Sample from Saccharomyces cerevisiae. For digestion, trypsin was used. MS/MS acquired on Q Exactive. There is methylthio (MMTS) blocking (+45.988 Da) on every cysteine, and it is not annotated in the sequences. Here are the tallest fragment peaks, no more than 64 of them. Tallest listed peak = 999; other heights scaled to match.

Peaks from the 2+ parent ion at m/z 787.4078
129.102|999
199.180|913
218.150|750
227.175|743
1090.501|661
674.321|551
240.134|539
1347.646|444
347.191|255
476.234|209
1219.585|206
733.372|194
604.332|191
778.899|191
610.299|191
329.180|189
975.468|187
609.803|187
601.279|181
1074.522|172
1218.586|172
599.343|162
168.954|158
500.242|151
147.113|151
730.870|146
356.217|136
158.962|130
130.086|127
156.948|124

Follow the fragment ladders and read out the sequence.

Precursor (2+) at m/z 787.4078: neutral mass 1572.801 Da.

y ions, from the C-terminus, starting at water plus a proton (19.018):
y1 147.113: +128.095 = K
y2 218.150: +71.037 = A
y3 347.191: +129.041 = E
y4 476.234: +129.043 = E
y5 604.332: +128.098 = K
y6 733.372: +129.040 = E
y8 975.468: +242.096 = tentatively N + Q, order unknown
y9 1090.501: +115.033 = D
y10 1218.586: +128.085 = K
y11 1347.646: +129.060 = E
Step from the final y ion to the whole peptide (MH+): 226.16 = perhaps L/I + L/I

The b ladder begins at 1.007 (a proton) and is read from the N-terminus:
b2 227.175: +226.168 = perhaps L/I + L/I
b3 356.217: +129.042 = E
b5 599.343: +243.126 = tentatively D + K, or R + S, order unknown

Reading, N- to C-terminus: <226.168>EKD<242.096>EKEEAK (unresolved stretches are given as masses).

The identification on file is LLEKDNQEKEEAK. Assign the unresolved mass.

226.168 Da is LL, whose residues add up to 226.168.
242.096 Da is NQ, whose residues add up to 242.102.
Calculated mass 1572.800 Da; observed 1572.801 Da.

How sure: confident, 99%
Fragment annotation: 129.102 is y1-H2O | 130.086 is y1-NH3 | 147.113 is y1 | 199.180 is a2 | 218.150 is y2 | 227.175 is b2 | 329.180 is y3-H2O | 347.191 is y3 | 356.217 is b3 | 476.234 is y4 | 500.242 is int NQEK | 599.343 is b5 | 601.279 is y10-NH3++ | 604.332 is y5 | 609.803 is y10++ | 610.299 is y10++ M+1 | 674.321 is y11++ | 730.870 is y12++ | 733.372 is y6 | 778.899 is precursor-NH3++ | 975.468 is y8 | 1090.501 is y9 | 1218.586 is y10 | 1219.585 is y10 M+1 | 1347.646 is y11